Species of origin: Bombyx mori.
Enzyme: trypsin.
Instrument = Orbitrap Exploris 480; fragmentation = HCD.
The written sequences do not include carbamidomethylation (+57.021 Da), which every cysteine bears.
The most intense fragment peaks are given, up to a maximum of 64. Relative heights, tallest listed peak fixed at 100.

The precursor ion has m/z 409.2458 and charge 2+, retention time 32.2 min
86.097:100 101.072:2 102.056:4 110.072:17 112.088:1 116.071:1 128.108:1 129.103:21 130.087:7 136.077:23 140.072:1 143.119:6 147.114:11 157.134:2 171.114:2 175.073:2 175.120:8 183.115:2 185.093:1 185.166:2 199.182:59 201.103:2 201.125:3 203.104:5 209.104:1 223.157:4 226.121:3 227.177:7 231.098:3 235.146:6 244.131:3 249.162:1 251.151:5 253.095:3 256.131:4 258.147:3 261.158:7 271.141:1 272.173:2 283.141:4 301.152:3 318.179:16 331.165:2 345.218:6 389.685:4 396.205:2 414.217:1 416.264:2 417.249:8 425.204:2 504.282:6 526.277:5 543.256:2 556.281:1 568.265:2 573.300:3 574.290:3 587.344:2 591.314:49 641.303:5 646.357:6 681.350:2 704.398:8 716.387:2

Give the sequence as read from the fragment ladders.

The neutral mass calculated from the precursor m/z 409.2458 and charge 2+ is 816.477 Da.

In the y series, reading runs from the C-terminus and begins at water plus a proton (19.018):
y1 147.114: +128.096 = K
y2 261.158: +114.044 = N
y3 318.179: +57.021 = G
y4 417.249: +99.070 = V
y5 504.282: +87.033 = S
y6 591.314: +87.032 = S
y7 704.398: +113.084 = L/I
Gap from the last y ion to MH+: 113.09 = L/I

This spectrum was matched to LISSVGNK, which has a computed mass of 816.471 Da. Telling L from I takes more than these masses.

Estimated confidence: 0.99
Peak assignments: 86.097 immonium L/I, 129.103 y1-H2O, 130.087 y1-NH3, 147.114 y1, 175.073 int. SS, 183.115 int. IS-H2O, 199.182 a2, 201.125 int. IS, 227.177 b2, 244.131 y2-NH3, 261.158 y2, 271.141 int. VGN, 301.152 y3-NH3, 318.179 y3, 331.165 int. SSVG, 417.249 y4, 504.282 y5, 573.300 y6-H2O, 574.290 y6-NH3, 591.314 y6, 704.398 y7